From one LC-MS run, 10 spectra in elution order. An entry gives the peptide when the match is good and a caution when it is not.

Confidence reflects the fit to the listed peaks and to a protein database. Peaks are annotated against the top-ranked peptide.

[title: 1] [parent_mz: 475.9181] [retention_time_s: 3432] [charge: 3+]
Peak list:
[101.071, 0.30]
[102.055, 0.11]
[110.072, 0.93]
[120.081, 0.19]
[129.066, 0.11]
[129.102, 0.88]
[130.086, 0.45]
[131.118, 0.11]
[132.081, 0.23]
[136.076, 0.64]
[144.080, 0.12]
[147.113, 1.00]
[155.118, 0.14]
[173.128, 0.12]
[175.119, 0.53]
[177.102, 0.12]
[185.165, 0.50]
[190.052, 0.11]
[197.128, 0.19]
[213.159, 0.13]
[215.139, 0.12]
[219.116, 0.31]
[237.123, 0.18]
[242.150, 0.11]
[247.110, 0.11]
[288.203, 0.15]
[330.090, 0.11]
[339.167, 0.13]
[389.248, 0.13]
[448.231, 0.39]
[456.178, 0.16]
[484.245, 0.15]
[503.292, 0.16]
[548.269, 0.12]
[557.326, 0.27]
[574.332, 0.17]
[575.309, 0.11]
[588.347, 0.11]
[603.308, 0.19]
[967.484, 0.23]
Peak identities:
mz,ion
147.113,y1
557.326,y5
967.484,y9
484.245,y9++
213.159,b2
129.102,y1-H2O
130.086,y1-NH3
185.165,a2
110.072,imm. H
Potential peptides:
* VIM(ox)VTGDHPIT(fo)AK, 0.35

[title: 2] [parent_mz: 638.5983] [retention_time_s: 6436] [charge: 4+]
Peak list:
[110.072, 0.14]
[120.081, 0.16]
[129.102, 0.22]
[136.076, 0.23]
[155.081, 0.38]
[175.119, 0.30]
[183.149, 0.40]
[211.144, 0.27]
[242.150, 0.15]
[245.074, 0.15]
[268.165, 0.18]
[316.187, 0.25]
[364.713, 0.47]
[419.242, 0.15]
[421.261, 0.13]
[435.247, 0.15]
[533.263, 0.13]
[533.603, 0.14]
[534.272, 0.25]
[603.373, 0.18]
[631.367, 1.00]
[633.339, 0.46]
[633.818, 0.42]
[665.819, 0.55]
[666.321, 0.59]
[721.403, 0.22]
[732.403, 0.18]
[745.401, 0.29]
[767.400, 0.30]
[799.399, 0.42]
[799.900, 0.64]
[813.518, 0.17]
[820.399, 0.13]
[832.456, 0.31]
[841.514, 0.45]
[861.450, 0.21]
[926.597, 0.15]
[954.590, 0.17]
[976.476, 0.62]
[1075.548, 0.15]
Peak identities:
mz,ion
175.119,y1
721.403,y6
665.819,y11++
799.399,y14++
533.263,y14+++
435.247,b3
631.367,b5
316.187,b5++
364.713,b6++
841.514,b7
421.261,b7++
954.590,b8
633.818,y11-CH4SO++
767.400,y14-CH4SO++
603.373,a5
926.597,a8
268.165,int. LPG
110.072,imm. H
136.076,imm. Y
533.603,y14+++ iso1
666.321,y11++ iso1
799.900,y14++ iso1
Potential peptides:
* (fo)-HRIPVPILPGLPM(ox)NNHGNYIVR, 0.30

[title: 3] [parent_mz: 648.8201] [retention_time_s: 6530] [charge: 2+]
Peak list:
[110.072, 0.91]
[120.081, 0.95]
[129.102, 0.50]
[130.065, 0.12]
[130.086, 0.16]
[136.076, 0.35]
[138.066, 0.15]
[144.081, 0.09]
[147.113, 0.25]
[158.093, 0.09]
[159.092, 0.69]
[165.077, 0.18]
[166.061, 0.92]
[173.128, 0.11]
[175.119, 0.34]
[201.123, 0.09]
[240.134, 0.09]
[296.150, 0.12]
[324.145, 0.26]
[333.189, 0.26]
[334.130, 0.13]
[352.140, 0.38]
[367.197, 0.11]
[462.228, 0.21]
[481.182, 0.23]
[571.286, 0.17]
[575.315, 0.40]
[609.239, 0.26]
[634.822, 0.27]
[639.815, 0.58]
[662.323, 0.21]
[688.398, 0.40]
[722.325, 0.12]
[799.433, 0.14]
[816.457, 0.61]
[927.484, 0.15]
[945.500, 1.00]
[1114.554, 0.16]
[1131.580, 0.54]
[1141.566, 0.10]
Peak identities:
mz,ion
175.119,y1
333.189,y3
462.228,y4
575.315,y5
688.398,y6
816.457,y7
945.500,y8
1131.580,y9
166.061,b1
352.140,b2
481.182,b3
609.239,b4
722.325,b5
158.093,y1-NH3
799.433,y7-NH3
927.484,y8-H2O
1114.554,y9-NH3
334.130,b2-H2O
138.066,a1
324.145,a2
639.815,precursor-H2O++
110.072,imm. H
159.092,imm. W
Potential peptides:
* (fo)-HWEQLLEASR, 0.90
Chemical formula: C57H85N17O18; Protein's organism: Mus musculus

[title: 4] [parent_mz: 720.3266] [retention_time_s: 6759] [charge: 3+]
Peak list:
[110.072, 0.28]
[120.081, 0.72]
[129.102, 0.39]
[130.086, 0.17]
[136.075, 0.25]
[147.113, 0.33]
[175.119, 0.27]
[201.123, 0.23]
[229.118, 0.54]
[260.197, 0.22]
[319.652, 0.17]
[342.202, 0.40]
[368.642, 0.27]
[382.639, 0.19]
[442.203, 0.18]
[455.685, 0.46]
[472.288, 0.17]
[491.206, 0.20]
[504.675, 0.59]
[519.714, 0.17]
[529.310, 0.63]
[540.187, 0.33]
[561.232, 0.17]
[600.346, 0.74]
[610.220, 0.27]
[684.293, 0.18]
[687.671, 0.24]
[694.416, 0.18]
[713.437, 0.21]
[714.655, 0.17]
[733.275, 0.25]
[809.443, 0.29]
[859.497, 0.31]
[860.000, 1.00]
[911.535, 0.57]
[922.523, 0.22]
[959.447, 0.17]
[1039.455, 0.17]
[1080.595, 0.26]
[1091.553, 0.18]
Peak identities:
mz,ion
147.113,y1
260.197,y2
694.416,y6
809.443,y7
922.523,y8
1080.595,y10
540.187,b4
382.639,b6++
504.675,b8++
733.275,b13++
129.102,y1-H2O
130.086,y1-NH3
442.203,b4-H3PO4
455.685,b8-H3PO4++
491.206,b9-H3PO4++
519.714,b10-H3PO4++
610.220,b11-H2O++
684.293,b13-H3PO4++
687.671,precursor-H3PO4+++
714.655,precursor-NH3+++
201.123,int. SL
229.118,int. LD
110.072,imm. H
120.081,imm. F
Potential peptides:
* RTS(ph)DSHEDAGTLDFSSLLK, 0.55
* RTSDS(ph)HEDAGTLDFSSLLK, 0.25
* RT(ph)SDSHEDAGTLDFSSLLK, 0.20
The fragments leave the site open.
Protein's organism: Mus musculus

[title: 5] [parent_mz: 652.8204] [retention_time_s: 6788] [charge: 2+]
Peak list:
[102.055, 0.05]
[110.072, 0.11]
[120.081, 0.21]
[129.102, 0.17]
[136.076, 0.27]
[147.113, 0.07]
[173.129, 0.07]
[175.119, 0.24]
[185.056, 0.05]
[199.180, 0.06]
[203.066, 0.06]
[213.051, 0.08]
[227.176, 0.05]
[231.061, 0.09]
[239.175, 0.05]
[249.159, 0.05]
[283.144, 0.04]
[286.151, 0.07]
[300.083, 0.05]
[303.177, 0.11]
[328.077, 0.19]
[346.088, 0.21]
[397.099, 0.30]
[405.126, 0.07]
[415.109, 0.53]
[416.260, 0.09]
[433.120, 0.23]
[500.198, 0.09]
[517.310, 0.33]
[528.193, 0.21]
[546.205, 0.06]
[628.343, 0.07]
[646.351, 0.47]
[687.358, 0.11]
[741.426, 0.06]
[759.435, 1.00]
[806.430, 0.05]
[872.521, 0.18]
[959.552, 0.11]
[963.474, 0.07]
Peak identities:
mz,ion
175.119,y1
303.177,y2
416.260,y3
517.310,y4
646.351,y5
759.435,y6
872.521,y7
959.552,y8
231.061,b2
346.088,b3
433.120,b4
546.205,b5
286.151,y2-NH3
628.343,y5-H2O
741.426,y6-H2O
213.051,b2-H2O
328.077,b3-H2O
415.109,b4-H2O
528.193,b5-H2O
203.066,a2
405.126,a4
199.180,int. IL-CO
227.176,int. IL
102.055,imm. E
Potential peptides:
* (fo)-DSDSILETLQR, 0.85
* DS(fo)DSILETLQR, 0.05
The fragments leave the site open.
Chemical formula: C53H89N15O23; Protein's organism: Mus musculus

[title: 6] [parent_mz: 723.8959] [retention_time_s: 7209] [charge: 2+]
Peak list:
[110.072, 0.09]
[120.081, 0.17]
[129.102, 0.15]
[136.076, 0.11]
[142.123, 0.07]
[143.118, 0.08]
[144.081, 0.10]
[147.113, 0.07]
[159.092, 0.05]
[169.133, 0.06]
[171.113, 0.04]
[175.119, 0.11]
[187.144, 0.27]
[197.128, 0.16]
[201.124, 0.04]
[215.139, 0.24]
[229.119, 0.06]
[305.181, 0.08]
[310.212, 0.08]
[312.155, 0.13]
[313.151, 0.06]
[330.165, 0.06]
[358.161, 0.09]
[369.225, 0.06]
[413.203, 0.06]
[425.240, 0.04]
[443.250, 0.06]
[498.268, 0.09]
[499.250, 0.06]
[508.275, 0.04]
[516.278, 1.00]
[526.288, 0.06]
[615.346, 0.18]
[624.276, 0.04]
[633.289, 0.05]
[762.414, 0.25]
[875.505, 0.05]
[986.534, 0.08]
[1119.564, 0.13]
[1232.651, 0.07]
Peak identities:
mz,ion
147.113,y1
305.181,y3
516.278,y5
615.346,y6
762.414,y7
875.505,y8
1119.564,y10
1232.651,y11
215.139,b2
443.250,b4
129.102,y1-H2O
498.268,y5-H2O
499.250,y5-NH3
986.534,y9-H2O
197.128,b2-H2O
310.212,b3-H2O
425.240,b4-H2O
187.144,a2
201.124,int. LD-CO
229.119,int. LD
312.155,int. TLD-H2O
313.151,int. PNT
330.165,int. TLD
358.161,int. LDT(fo)
120.081,imm. F
Potential peptides:
* LTLDT(fo)IFVPNTGK, 0.90
Chemical formula: C66H107N15O21; Protein's organism: Mus musculus

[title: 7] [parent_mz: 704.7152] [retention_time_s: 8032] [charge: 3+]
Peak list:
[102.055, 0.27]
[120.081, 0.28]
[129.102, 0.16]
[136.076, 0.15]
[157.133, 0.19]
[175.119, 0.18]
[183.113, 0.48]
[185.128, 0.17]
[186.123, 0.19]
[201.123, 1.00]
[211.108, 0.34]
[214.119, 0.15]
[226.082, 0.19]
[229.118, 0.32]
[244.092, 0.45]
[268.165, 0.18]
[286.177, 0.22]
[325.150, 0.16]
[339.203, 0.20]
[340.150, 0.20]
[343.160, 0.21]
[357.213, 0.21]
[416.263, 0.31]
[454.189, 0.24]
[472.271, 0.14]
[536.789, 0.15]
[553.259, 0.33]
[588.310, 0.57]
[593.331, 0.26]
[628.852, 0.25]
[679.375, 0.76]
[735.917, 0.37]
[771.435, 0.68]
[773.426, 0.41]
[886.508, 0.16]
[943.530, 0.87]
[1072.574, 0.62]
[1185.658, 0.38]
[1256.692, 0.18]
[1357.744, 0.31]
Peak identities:
mz,ion
175.119,y1
416.263,y4
588.310,y6
773.426,y7
886.508,y8
943.530,y9
472.271,y9++
1072.574,y10
536.789,y10++
1185.658,y11
593.331,y11++
1256.692,y12
628.852,y12++
1357.744,y13
679.375,y13++
735.917,y14++
771.435,y15++
229.118,b2
211.108,b2-H2O
340.150,b3-H2O
454.189,b4-H2O
553.259,b5-H2O
102.055,a1
201.123,a2
157.133,int. AI-CO
185.128,int. AI
186.123,int. NV-CO
214.119,int. NV
226.082,int. EN-H2O
244.092,int. EN
268.165,int. AIT-H2O
286.177,int. AIT
325.150,int. VEN-H2O
343.160,int. VEN
357.213,int. AITA
Potential peptides:
* EVENVAITALEGLK(cam)GDLAGR, 0.75

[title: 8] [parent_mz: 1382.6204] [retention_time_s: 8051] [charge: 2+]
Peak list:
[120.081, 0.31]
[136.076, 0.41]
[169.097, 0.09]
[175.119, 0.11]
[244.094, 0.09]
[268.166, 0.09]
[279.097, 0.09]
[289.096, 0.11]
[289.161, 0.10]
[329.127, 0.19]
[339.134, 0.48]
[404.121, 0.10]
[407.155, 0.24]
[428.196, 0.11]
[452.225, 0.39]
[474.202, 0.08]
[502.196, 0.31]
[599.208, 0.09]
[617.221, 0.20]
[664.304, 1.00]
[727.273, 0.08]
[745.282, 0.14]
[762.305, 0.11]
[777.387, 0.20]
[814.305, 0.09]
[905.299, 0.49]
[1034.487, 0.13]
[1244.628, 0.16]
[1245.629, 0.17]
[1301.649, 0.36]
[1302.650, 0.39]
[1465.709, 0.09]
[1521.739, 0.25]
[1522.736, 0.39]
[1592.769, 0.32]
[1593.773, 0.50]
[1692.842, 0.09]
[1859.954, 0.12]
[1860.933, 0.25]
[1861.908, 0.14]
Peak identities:
mz,ion
175.119,y1
289.161,y2
452.225,y3
664.304,y5
777.387,y6
1034.487,y8
1244.628,y10
1301.649,y11
1521.739,y13
1592.769,y14
339.134,b2
502.196,b3
617.221,b4
745.282,b5
599.208,b4-H2O
727.273,b5-H2O
474.202,a3
169.097,int. PA
244.094,int. DQ
268.166,int. PAV
279.097,int. YD
289.096,int. QC(cam)
329.127,int. C(cam)PA
404.121,int. DQC(cam)
407.155,int. YDQ
428.196,int. C(cam)PAV
120.081,imm. F
136.076,imm. Y
1245.629,y10 iso1
1302.650,y11 iso1
1522.736,y13 iso1
1593.773,y14 iso1
Potential peptides:
* (fo)-YFYDQC(cam)PAVAGYGPIEQLPDYNR, 0.90
Chemical formula: C126H174N30O39S; Protein's organism: Mus musculus

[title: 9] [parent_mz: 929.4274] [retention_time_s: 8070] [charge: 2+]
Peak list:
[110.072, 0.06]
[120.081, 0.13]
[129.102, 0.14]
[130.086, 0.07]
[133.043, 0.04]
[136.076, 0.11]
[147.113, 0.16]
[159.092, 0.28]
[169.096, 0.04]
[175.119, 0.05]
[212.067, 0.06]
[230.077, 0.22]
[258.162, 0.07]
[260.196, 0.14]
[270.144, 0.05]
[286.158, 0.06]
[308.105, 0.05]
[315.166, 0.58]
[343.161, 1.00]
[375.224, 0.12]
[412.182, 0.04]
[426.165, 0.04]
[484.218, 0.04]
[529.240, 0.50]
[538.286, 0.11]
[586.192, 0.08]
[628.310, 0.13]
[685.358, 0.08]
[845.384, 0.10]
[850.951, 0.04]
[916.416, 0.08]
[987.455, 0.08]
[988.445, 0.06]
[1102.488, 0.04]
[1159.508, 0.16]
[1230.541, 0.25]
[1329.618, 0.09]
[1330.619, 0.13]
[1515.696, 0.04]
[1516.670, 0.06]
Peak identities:
mz,ion
147.113,y1
260.196,y2
375.224,y3
538.286,y4
685.358,y5
845.384,y6
916.416,y7
987.455,y8
1102.488,y9
1159.508,y10
1230.541,y11
1329.618,y12
1515.696,y13
230.077,b2
343.161,b3
529.240,b4
628.310,b5
129.102,y1-H2O
130.086,y1-NH3
212.067,b2-H2O
315.166,a3
308.105,int. C(cam)F
426.165,int. FYD
586.192,int. C(cam)FYD
120.081,imm. F
133.043,imm. C(cam)
136.076,imm. Y
159.092,imm. W
1330.619,y12 iso1
Potential peptides:
* (fo)-SNIWVAGDAAC(cam)FYDIK, 0.85
Chemical formula: C84H120N20O26S

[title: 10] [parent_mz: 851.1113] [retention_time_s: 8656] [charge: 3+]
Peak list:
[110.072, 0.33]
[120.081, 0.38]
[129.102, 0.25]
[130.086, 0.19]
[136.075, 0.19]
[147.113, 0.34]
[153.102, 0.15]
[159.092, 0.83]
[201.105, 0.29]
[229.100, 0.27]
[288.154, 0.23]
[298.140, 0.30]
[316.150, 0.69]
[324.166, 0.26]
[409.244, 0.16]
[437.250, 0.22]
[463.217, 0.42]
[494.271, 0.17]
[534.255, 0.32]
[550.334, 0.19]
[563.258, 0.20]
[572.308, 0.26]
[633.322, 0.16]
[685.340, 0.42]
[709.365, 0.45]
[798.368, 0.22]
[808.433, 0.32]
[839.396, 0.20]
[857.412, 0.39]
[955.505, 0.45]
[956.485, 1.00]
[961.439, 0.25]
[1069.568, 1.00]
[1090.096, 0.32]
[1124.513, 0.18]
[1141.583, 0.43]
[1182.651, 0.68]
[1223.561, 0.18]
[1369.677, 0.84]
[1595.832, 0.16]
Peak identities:
mz,ion
147.113,y1
409.244,y3
572.308,y4
709.365,y5
808.433,y6
955.505,y7
1141.583,y8
1369.677,y10
685.340,y10++
1595.832,y12
316.150,b3
463.217,b4
534.255,b5
633.322,b6
857.412,b8
956.485,b9
1069.568,b10
1182.651,b11
129.102,y1-H2O
130.086,y1-NH3
298.140,b3-H2O
839.396,b8-H2O
288.154,a3
201.105,int. PM-CO
229.100,int. PM
324.166,int. VSH
437.250,int. SHVL
563.258,int. VHYY
110.072,imm. H
120.081,imm. F
136.075,imm. Y
159.092,imm. W
Potential peptides:
* (fo)-SSLFAVSHVLIPMWFVHYYVK, 0.65
* S(fo)SLFAVSHVLIPMWFVHYYVK, 0.10
* SS(fo)LFAVSHVLIPMWFVHYYVK, 0.10
The fragments leave the site open.
Protein's organism: Mus musculus

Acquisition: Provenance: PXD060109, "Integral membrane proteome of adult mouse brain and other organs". Organism of origin: Mus musculus. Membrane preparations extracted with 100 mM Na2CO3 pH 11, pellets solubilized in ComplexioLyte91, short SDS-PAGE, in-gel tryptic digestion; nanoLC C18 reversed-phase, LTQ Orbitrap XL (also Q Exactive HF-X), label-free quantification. Sample details: genotype: wild type; material: heart; extract: integral membrane fraction (carbonate-extracted); time: adult. Enzymatic digestion was performed using trypsin.